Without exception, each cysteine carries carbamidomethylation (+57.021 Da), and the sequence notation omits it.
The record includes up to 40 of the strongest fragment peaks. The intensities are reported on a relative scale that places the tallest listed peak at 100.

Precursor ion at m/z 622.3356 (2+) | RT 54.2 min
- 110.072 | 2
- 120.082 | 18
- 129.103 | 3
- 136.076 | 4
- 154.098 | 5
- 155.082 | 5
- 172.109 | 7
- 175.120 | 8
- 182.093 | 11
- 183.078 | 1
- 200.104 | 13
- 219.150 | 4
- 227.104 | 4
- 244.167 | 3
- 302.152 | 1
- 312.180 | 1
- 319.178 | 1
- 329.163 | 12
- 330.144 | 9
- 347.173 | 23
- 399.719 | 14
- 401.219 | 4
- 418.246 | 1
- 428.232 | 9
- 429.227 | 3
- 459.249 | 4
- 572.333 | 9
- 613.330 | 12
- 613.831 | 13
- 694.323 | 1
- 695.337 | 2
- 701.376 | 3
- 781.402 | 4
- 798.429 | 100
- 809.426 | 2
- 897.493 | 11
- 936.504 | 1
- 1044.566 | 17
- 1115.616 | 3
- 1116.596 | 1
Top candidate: QAFVPEIFHR
Chance of being right: 99%
Error: +4.6 ppm; Source protein: DNA topoisomerase 3-alpha (TOP3A, Q13472); Organism: Homo sapiens; Neutral mass: 1242.657 Da
Peak annotations:
y1 175.120
y2 312.180
y3 459.249
y4 572.333
y5 701.376
y6 798.429
y6++ 399.719
y7 897.493
y8 1044.566
y9 1115.616
b2 200.104
b3 347.173
y6-NH3 781.402
b2-H2O 182.093
b2-NH3 183.078
b3-H2O 329.163
b3-NH3 330.144
b4-H2O 428.232
a2 172.109
a3 319.178
p-H2O++ 613.330
internal PE 227.104
immonium H 110.072
immonium F 120.082
p-H2O++ M+1 613.831

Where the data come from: The specimen is from Homo sapiens. Fragmentation | HCD.